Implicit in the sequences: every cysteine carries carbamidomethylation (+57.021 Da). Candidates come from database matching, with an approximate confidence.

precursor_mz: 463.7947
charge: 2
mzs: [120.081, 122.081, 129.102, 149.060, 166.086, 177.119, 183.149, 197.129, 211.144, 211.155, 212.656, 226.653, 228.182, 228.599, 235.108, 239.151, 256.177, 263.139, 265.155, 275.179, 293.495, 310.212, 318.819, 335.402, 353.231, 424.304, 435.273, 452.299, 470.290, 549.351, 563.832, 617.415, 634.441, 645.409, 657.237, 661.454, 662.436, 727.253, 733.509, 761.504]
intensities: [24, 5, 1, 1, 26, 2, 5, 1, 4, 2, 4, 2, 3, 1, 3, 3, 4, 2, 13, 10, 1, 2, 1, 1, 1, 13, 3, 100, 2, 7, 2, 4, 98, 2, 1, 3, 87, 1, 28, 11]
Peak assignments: 166.086 y1 +F; 265.155 y2 +V; 256.177 b2 +RV; 353.231 b3 +P; 452.299 b4 +V; 226.653 b4++; 549.351 b5 +P; 275.179 b5++; 662.436 b6 +I; 761.504 b7 +V; 239.151 b2-NH3; 435.273 b4-NH3; 645.409 b6-NH3; 228.182 a2; 424.304 a4; 634.441 a6; 733.509 a7; 183.149 internal-PI-CO; 197.129 internal-VP; 211.144 internal-PI; 310.212 internal-VPI; 120.081 imm F
Call: RVPVPIVF 99%
Calculated monoisotopic mass: 925.5749 Da
Intensity explained: 92%
Cleavages seen: 6 of 7
Protein's organism: Caenorhabditis elegans
Observed mass: 925.575 Da
Cleavage: one end was not made by the enzyme
Stretches of unproven order: R1-V2

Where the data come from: The sample was obtained from Caenorhabditis elegans. Experimental condition: strain: syp-4::ha(ie29); gfp::cosa-1(meIs8); genotype: HA-tagged SYP-4, GFP-tagged COSA-1; material: meiotic nuclei from germline; time: young adult (48 hours after L1); medium: peptone-enriched nematode growth medium with E. coli OP50; treatment: bait: anti-HA antibody (SYP-4::HA); extract: anti-HA immunoprecipitation, in-gel digestion. Protein digestion was performed with chymotrypsin.